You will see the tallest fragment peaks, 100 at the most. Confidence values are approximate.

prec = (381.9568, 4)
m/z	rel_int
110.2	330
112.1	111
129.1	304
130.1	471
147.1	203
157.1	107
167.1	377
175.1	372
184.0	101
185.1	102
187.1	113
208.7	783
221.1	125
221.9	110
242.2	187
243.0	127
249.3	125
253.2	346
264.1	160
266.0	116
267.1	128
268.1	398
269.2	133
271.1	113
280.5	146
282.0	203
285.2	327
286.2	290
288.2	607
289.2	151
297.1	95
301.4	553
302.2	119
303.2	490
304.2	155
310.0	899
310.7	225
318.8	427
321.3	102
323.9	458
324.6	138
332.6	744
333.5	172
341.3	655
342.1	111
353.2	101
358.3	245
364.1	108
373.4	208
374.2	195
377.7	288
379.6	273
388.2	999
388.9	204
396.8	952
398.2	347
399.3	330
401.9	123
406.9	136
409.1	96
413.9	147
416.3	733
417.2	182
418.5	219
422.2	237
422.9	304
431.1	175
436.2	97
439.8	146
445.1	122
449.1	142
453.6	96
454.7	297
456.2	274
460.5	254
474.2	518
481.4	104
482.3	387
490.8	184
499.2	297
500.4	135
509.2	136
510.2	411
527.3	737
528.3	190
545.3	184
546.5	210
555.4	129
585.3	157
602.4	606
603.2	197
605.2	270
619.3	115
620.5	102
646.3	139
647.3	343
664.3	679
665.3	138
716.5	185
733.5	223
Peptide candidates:
  QRLEHQMGEIRK [0.99]
Modifications: none; Precursor mass error: -0.6 ppm; Share of listed intensity explained: 26%; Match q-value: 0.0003; Protein match: Cell division protein FtsA (ftsA, A0ABU5LRW8); Observed mass: 1523.798 Da
Identified fragments: 147.1 is y1, 303.2 is y2, 416.3 is y3, 545.3 is y4, 602.4 is y5, 733.5 is y6, 285.2 is b2, 527.3 is b4, 664.3 is b5, 396.8 is b6(2+), 129.1 is y1-H2O, 267.1 is b2-H2O, 646.3 is b5-H2O, 398.2 is b3 or y3-H2O, 490.8 is b8(2+) or y8-H2O(2+), 555.4 is b9(2+) or y9-H2O(2+), 110.2 is H immonium, 417.2 is y3 13C, 603.2 is y5 13C, 665.3 is b5 13C

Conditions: The study's record names Rhizobium sp. Leaf68 and Sphingomonas sp. Leaf257. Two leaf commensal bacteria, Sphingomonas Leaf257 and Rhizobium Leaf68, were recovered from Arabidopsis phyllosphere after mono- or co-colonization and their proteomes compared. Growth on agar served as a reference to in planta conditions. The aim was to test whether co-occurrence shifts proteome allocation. Protease used: trypsin. How were the spectra acquired? On Orbitrap Fusion, using HCD. Expect fragment mass errors of up to 0.5 m/z.